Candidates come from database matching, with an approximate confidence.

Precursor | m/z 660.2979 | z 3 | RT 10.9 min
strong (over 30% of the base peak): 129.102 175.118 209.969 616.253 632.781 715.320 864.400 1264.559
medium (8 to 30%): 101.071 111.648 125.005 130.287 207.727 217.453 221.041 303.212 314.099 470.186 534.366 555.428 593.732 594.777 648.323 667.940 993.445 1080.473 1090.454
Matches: {"KDDQEVPSSESEDTEKR": 0.99}
PTMs: none
Molecular formula: C78H127N23O37
Calculated monoisotopic mass: 1977.8763 Da
Mass error: -2.2 ppm
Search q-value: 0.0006
Protein match: Trichohyalin-like isoform X1 (LOC116302381, A0A6P8IMA5)
Order not fixed by the main ion series: K1-E5, P7-S8, S11-E12, D13-E15
Ion assignments: y1 +R = 175.118; y2 +K = 303.212; y5 +DTE = 648.323; y7 +SE = 864.400; y8 +E = 993.445; y9 +S = 1080.473; y11 +PS = 1264.559; y11^2+ = 632.781; b5 = 616.253; b6 +V = 715.320; b4-NH3 = 470.186; imm(Q) = 101.071

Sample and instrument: Taxon: Actinia fragacea. Digestion enzyme: trypsin. The mass spectrometer used for acquisition was Q Exactive HF.